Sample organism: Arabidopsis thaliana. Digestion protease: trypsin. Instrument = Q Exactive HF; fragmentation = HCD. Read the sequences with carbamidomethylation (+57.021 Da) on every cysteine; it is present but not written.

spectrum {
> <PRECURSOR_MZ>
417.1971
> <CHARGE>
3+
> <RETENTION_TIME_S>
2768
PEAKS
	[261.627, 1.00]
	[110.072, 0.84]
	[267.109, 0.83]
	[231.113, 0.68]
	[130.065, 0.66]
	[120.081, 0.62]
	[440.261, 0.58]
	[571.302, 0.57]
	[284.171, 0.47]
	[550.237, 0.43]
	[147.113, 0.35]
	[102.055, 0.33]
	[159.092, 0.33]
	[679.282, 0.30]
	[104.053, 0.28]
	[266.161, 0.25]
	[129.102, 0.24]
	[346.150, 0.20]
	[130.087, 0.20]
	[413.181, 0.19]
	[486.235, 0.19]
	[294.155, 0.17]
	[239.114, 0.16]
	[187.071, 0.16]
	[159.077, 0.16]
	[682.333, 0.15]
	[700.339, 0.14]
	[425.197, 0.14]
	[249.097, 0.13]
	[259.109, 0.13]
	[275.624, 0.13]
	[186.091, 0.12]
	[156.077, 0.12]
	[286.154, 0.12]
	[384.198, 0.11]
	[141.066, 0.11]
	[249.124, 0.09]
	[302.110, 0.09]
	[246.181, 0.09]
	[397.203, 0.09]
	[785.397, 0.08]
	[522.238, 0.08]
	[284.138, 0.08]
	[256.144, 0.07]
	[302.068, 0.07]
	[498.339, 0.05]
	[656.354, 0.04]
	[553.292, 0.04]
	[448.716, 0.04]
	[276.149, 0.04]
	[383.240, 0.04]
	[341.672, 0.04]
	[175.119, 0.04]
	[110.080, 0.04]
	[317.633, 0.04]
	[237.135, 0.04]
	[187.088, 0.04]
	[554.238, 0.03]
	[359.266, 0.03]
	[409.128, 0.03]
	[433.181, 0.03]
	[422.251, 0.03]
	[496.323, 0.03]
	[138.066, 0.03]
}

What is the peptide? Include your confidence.
HEPWEMGVHK - 99%

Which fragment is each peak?
147.113 (y1); 284.171 (y2); 383.240 (y3); 440.261 (y4); 571.302 (y5); 286.154 (y5(2+)); 700.339 (y6); 267.109 (b2); 550.237 (b4); 275.624 (b4(2+)); 679.282 (b5); 129.102 (y1-H2O); 130.087 (y1-NH3); 266.161 (y2-H2O); 422.251 (y4-H2O); 682.333 (y6-H2O); 341.672 (y6-H2O(2+)); 249.097 (b2-H2O); 346.150 (b3-H2O); 239.114 (a2); 237.135 (int(VH)); 256.144 (int(PW-CO)); 284.138 (int(PW)); 294.155 (int(GVH)); 413.181 (int(EPW)); 425.197 (int(MGVH)); 102.055 (imm. E); 104.053 (imm. M); 110.072 (imm. H); 159.092 (imm. W)
Likely co-fragmented peptide: EFGEECHLVK [z=3] - 246.181 (y2); 359.266 (y3); 496.323 (y4); 656.354 (y5); 785.397 (y6)